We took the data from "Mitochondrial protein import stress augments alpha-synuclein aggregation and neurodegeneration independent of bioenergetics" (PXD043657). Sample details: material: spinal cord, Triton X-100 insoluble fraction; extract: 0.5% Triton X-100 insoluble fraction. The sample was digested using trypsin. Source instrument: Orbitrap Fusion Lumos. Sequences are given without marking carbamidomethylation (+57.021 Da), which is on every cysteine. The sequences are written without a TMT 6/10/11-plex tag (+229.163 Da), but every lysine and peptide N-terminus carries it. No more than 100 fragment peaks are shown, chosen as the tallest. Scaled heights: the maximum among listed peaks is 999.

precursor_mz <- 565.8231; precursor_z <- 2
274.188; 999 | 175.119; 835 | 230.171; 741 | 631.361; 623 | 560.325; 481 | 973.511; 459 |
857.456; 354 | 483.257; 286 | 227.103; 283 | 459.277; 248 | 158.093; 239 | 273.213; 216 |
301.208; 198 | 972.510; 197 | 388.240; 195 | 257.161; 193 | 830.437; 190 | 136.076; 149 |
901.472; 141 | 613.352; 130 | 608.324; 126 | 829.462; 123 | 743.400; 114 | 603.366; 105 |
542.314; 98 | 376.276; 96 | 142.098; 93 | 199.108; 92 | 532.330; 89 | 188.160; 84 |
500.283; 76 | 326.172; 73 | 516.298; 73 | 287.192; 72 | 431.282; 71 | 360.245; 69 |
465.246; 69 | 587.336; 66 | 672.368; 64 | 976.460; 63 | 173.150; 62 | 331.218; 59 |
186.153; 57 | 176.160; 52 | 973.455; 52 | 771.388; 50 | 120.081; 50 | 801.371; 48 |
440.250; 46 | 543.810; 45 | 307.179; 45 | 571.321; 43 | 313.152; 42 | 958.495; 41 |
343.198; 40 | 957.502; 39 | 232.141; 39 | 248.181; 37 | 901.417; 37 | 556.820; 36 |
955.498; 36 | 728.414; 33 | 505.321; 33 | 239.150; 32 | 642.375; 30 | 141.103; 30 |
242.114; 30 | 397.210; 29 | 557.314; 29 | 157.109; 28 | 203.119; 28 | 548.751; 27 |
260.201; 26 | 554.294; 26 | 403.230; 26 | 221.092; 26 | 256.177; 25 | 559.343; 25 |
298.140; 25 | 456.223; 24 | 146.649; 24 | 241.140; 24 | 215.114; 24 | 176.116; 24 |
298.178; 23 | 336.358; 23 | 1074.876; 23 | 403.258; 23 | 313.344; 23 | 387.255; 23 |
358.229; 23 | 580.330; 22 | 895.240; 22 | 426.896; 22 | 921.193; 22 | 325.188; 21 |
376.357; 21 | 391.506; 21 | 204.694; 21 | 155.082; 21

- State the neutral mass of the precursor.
  1129.632 Da, obtained as 2 × (m/z − 1.00728).

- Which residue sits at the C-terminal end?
  Residue: arginine (R).

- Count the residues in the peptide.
  A total of 9 residues.

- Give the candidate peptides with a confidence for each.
  ASATAPEVR [almost certain]

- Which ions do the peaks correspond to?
  y1-H2O at 157.109, y1-NH3 at 158.093, y1 at 175.119, internal PE-CO at 199.108, internal PE at 227.103, intact tag at 230.171, y2-H2O at 256.177, y2-NH3 at 257.161, a1 at 273.213, y2 at 274.188, internal APE at 298.140, b1 at 301.208, internal PEV at 326.172, a2 at 360.245, b2 at 388.240, internal APEV at 397.210, y3 at 403.230, a3 at 431.282, b3 at 459.277, y4-NH3 at 483.257, y4 at 500.283, a4 at 532.330, b4-H2O at 542.314, y5-NH3 at 554.294, p-H2O 2+ at 556.820, p-NH3 2+ at 557.314, b4 at 560.325, y5 at 571.321, a5 at 603.366, b5-H2O at 613.352, b5 at 631.361, y6 at 672.368, b6 at 728.414, y7 at 743.400, a7 at 829.462, y8 at 830.437, b7 at 857.456

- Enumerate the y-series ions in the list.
  y1, y2, y3, y4, y5, y6, y7 and y8.